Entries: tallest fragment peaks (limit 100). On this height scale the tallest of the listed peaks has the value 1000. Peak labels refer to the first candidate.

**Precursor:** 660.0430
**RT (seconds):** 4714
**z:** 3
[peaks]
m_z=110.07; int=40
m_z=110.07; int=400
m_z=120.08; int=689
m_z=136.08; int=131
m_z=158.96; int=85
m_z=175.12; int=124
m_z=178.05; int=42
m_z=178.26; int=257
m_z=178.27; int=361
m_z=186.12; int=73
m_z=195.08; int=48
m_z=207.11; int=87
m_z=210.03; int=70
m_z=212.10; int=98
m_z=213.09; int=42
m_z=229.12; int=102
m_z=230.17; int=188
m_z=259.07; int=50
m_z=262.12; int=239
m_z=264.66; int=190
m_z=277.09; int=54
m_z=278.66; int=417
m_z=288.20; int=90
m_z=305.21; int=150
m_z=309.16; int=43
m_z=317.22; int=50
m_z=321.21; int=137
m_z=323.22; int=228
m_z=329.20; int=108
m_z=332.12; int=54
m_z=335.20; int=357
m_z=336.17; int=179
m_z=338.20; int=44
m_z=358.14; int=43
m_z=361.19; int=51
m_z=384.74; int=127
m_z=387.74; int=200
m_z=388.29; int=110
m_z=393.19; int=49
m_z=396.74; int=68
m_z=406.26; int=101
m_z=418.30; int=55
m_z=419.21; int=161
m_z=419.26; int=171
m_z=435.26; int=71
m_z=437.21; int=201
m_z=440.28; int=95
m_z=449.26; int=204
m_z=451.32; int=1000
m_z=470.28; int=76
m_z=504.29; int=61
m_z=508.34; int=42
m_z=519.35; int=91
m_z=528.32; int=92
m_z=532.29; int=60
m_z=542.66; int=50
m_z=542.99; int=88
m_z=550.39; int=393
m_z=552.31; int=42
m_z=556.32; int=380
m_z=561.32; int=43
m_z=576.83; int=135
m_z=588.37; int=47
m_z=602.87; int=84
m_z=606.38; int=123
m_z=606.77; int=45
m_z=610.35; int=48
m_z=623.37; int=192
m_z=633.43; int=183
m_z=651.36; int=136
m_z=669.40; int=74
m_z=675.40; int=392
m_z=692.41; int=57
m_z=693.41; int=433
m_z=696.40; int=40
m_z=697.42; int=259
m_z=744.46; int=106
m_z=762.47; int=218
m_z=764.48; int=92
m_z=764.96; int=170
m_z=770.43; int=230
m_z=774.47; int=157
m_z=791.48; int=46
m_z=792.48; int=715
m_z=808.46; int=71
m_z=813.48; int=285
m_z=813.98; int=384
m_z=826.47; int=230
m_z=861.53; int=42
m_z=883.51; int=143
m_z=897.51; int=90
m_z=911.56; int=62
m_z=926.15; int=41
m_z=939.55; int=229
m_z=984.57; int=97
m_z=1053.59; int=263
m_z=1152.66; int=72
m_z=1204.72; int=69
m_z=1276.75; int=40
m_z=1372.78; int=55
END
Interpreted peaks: 451.32 [y1 +K(+304.21)], 550.39 [y2 +V], 697.42 [y3 +M(+15.99)], 826.47 [y4 +E], 406.26 [b1 +(+304.21)-T], 519.35 [b2 +L], 606.38 [b3 +S], 693.41 [b4 +S], 792.48 [b5 +V], 939.55 [b6 +F], 1053.59 [b7 +N], 1152.66 [b8 +V], 633.43 [y3-64], 762.47 [y4-64], 808.46 [y4-18], 861.53 [y5-64], 588.37 [b3-18], 675.40 [b4-18], 774.47 [b5-18], 764.48 [a5], 911.56 [a6], 361.19 [int. VFN], 120.08 [F immonium], 305.21 [whole tag]
Ranked matches:
#1 (+304.21)-TLSSVFNVEM(+15.99)VK(+304.21) (99%)
Theoretical neutral mass: 1977.1102 Da | Precursor error: -1.5 ppm | Cleavages seen: 11 of 11 | Source protein: ATP synthase mitochondrial F1 complex assembly factor 1 (Atpaf1, Q811I0) | Precursor neutral mass: 1977.107 Da | Residues whose order the peaks leave open: none

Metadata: Sample species: Mus musculus. Proteolysis was carried out with trypsin. The spectra come from Orbitrap Fusion Lumos, and fragmentation was by HCD.